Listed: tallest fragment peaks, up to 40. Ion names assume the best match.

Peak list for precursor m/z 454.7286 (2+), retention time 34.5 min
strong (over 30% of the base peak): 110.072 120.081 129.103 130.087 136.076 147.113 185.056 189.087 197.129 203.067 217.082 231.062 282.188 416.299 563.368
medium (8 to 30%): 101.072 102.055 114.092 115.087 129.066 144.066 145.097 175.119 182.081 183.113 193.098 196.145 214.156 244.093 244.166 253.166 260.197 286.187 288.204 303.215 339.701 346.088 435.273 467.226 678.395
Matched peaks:
  175.119 y1+ +R
  303.215 y2+ +K
  416.299 y3+ +L
  563.368 y4+ +F
  282.188 y4++
  678.395 y5+ +D
  339.701 y5++
  231.062 b2+ +DD
  346.088 b3+ +D
  286.187 y2-NH3+
  203.067 a2+
  120.081 F immonium
Call: DDDFLKR
Certainty: 99%
Close rivals: nothing close
Precursor error: +3.0 ppm
Share of listed intensity explained: 33%
Bond coverage: 5 of 6
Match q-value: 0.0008
Observed mass: 907.443 Da
Residues the ladder does not order: none

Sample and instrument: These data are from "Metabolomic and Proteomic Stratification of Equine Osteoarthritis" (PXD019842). Organism of origin: Equus caballus. Sample conditions: material: synovial fluid; extract: ProteoMiner depleted. Digestion was done with trypsin. MS/MS acquired on Q Exactive.